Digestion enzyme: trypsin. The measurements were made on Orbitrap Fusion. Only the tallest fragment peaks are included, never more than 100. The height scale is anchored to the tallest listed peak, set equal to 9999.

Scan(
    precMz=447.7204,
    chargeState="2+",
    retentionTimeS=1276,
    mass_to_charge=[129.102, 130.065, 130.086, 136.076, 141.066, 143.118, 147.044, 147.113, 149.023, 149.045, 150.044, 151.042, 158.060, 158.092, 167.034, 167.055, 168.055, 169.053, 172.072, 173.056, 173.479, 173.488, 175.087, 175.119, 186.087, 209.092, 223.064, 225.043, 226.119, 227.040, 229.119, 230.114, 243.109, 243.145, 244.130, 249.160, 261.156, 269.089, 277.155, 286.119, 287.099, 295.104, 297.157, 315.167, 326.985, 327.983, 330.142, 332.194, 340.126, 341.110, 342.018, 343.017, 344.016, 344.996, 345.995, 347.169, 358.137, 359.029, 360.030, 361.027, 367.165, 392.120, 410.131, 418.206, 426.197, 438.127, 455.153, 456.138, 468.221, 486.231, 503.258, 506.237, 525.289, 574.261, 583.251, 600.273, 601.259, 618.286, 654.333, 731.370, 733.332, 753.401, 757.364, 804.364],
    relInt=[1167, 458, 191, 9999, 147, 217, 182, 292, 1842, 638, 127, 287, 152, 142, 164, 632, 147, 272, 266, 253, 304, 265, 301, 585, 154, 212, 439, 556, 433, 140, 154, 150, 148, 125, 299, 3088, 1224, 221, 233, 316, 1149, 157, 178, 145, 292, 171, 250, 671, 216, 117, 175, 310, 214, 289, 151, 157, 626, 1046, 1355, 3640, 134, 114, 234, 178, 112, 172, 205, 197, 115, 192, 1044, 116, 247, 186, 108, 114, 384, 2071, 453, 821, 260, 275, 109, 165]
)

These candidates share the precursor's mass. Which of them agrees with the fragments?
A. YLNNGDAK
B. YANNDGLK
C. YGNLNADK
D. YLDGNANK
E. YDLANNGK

YLDGNANK, listed as D.

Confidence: 0.99
Fragment ions:
* 129.102 = y1-H2O
* 130.086 = y1-NH3
* 136.076 = Imm-Y
* 147.113 = y1
* 158.092 = internal NA-CO
* 172.072 = internal GN
* 173.056 = internal DG
* 186.087 = internal NA
* 229.119 = internal LD
* 243.109 = internal GNA
* 243.145 = y2-H2O
* 244.130 = y2-NH3
* 249.160 = a2
* 261.156 = y2
* 277.155 = b2
* 287.099 = internal DGN
* 315.167 = y3-NH3
* 332.194 = y3
* 358.137 = internal DGNA
* 486.231 = y5-NH3
* 503.258 = y5
* 600.273 = y6-H2O
* 601.259 = y6-NH3
* 618.286 = y6
* 731.370 = y7